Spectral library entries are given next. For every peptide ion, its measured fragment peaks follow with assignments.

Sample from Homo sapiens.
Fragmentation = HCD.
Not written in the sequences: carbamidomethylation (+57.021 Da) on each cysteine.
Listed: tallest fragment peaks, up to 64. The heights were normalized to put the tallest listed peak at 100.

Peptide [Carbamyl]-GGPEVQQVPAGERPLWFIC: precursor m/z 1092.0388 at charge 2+
134.524 2
155.082 2 GP internal
159.092 5 Imm-W
179.048 12 y1
211.108 3
227.103 17 PE internal
228.134 4 VQ internal
255.108 6 b3
256.129 6
257.124 5 QQ internal
284.125 15 GPE internal
292.132 7 y2
310.188 2
326.171 8 PEV internal
339.167 5
341.146 7
355.199 4
356.157 3 a4
356.193 9 VQQ internal
367.125 4
368.764 3
383.193 6 GPEV internal
384.151 45 b4
412.221 4
440.216 5
454.230 3 PEVQ internal
455.226 10 a5
483.219 24 b5
494.236 4
508.581 3
511.258 5
544.292 2 PLWF internal
568.274 5
577.314 10
611.278 3 b6
639.312 2
696.334 4
739.343 6 b7
795.406 2
835.417 3 y6
879.493 4
907.482 4
991.531 5
1077.525 5
1136.589 2
1140.646 4
1167.642 5
1177.594 6
1266.717 3
1305.926 3
1321.681 3
1328.663 4
1345.672 100 y11
1349.252 2
1444.738 14 y12
1445.747 15 y12 13C
1555.801 5
1572.799 8 y13
1573.823 6
1673.908 3
1683.852 5
1699.867 3
1700.856 11 y14
1701.868 14 y14 13C
How sure: 99%

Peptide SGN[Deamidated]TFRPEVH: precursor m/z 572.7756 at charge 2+
110.072 49 Imm-H
117.067 7 a2
136.077 1
145.062 8 b2
156.078 100 y1
171.077 2
175.120 2
189.088 6 N[Deamidated]T-CO internal
192.649 2
192.660 7
217.083 2 N[Deamidated]T internal
231.099 3
237.136 2 y2-H2O
255.147 18 y2
302.718 1
361.137 3 b4
443.235 22 y7++
481.243 7 y4
500.749 16 y8++
520.253 2 y9-H2O++
529.259 9 y9++
543.235 8
549.773 2
563.771 5 prec-H2O++
564.242 5
631.323 6
637.345 3 y5
664.308 9 b6
702.397 2
730.391 7
746.353 4
784.414 12 y6
803.373 1
845.421 4
862.409 5 a8
872.396 2 b8-H2O
885.462 5 y7
890.406 42 b8
902.446 2
961.479 12 a9
989.475 28 b9
1000.492 8 y8
1007.484 2
1057.514 3 y9
How sure: 99%

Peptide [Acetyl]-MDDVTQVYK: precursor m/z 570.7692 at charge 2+
110.073 6
120.082 18
129.103 24 y1-H2O
130.087 19 y1-NH3
136.077 28 Imm-Y
143.119 8
146.064 85 a1
146.076 6
147.114 37 y1
174.060 95 b1
175.120 8
185.057 7
201.125 7 VT internal
203.068 11 DD-CO internal
228.135 5 QV internal
230.115 26 TQ internal
231.062 20 DD internal
233.166 6
254.152 10
255.147 6
256.004 5
274.015 24
277.120 6
284.011 40
289.085 21 b2
292.167 5 y2-H2O
298.142 9
310.178 63 y2
329.185 24 VTQ internal
330.132 9 DDV internal
343.164 18
345.226 18
383.159 29
404.114 38 b3
409.245 25 y3
435.783 7
444.250 48
453.983 6
460.257 9
475.190 8 a4
479.975 6
503.183 7 b4
520.277 10 y4-NH3
537.305 17 y4
541.226 8
557.333 9
559.244 6
573.340 9
597.491 5
638.354 100 y5
658.310 20
668.369 7
686.374 33
688.366 27
697.370 6
712.082 5
737.424 36 y6
762.418 18
799.512 20
852.445 39 y7
856.483 29
870.558 9
874.438 6
967.482 76 y8
How sure: 99%